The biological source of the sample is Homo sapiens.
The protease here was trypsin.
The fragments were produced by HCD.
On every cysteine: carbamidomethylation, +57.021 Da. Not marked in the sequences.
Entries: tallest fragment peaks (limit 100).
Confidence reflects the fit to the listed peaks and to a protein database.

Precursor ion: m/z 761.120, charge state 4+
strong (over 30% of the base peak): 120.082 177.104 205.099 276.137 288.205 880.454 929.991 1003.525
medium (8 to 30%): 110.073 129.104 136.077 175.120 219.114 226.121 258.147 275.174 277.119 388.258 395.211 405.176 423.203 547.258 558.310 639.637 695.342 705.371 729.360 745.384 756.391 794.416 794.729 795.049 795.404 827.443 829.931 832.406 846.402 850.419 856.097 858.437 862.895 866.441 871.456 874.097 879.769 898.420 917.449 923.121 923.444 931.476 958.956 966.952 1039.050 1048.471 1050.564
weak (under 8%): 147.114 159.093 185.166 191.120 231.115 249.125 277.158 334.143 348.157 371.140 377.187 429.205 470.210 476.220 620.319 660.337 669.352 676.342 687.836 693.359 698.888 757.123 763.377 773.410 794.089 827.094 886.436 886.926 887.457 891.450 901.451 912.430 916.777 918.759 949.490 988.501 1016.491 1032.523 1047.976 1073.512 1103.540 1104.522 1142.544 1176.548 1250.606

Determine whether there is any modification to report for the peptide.
Modified: yes (oxidation on M19).

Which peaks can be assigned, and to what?
175.120 y(1) | 288.205 y(2) | 695.342 y(5) | 794.416 y(6) | 931.476 y(7) | 1032.523 y(8) | 898.420 y(15)^2 | 966.952 y(16)^2 | 1016.491 y(17)^2 | 1073.512 y(18)^2 | 794.729 y(20)^3 | 832.406 y(21)^3 | 856.097 y(22)^3 | 879.769 y(23)^3 | 276.137 b(3) | 405.176 b(4) | 476.220 b(5) | 547.258 b(6) | 660.337 b(7) | 918.759 b(25)^3 | 846.402 y(14)-NH3^2 | 923.444 b(18)-NH3^2 | 377.187 a(4) | 334.143 internal GFE | 348.157 internal FEA | 110.073 imm. H | 120.082 imm. F | 136.077 imm. Y

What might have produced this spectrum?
{"AGFEAAIVHNVHSDDLVSM[+15.9949]THVYEDLR": "high, 99%"}

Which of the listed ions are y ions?
y1, y2, y5, y6, y7, y8, y15, y16, y17, y18, y20, y21, y22 and y23.

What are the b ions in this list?
b3, b4, b5, b6, b7 and b25.